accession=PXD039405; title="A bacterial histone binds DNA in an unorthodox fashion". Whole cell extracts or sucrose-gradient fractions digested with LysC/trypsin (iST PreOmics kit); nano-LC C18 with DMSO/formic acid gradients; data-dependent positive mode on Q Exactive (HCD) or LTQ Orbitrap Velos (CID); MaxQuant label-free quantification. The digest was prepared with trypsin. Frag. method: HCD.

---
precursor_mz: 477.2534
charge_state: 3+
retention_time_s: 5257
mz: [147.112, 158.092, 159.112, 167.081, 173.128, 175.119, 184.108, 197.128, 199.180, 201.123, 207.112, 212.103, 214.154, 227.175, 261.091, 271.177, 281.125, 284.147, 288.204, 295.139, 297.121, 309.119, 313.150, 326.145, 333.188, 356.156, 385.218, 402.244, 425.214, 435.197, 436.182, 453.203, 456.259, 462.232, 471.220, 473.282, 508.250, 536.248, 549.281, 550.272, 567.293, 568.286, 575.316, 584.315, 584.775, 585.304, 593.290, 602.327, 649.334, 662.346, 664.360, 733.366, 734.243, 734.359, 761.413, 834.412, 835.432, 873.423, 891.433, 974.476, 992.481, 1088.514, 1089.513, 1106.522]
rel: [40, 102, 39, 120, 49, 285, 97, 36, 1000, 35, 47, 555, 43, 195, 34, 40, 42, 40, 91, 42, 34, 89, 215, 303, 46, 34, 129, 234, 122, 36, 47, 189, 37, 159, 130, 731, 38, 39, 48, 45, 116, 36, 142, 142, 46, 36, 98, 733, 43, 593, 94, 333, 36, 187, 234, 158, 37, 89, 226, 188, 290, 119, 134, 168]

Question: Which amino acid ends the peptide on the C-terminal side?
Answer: Arginine (R).

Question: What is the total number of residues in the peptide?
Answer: A total of 13 residues.

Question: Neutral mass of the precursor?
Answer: By the relation M = (m/z − 1.00728) × 3, M is 1428.738 Da.

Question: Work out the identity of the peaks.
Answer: 175.119 (y1 +R) | 288.204 (y2 +L) | 402.244 (y3 +N) | 473.282 (y4 +A) | 602.327 (y5 +E) | 733.366 (y6 +M) | 834.412 (y7 +T) | 891.433 (y8 +G) | 992.481 (y9 +T) | 1106.522 (y10 +N) | 227.175 (b2 +LI) | 158.092 (y1-17) | 271.177 (y2-17) | 385.218 (y3-17) | 456.259 (y4-17) | 584.315 (y5-18) | 585.304 (y5-17) | 873.423 (y8-18) | 974.476 (y9-18) | 1088.514 (y10-18) | 593.290 (y11-18(2+)) | 199.180 (a2) | 184.108 (internal PN-28) | 212.103 (internal PN) | 261.091 (internal ME) | 295.139 (internal PNT-18) | 313.150 (internal PNT) | 471.220 (internal PNTGT) | 1089.513 (y10-18 13C)

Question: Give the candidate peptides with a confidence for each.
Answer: {"LIPNTGTMEANLR": "99%"}
Likely interfering peptide: QIPNNVVSLESAR [z=3] - 333.188 (y3) | 462.232 (y4) | 575.316 (y5) | 662.346 (y6) | 761.413 (y7)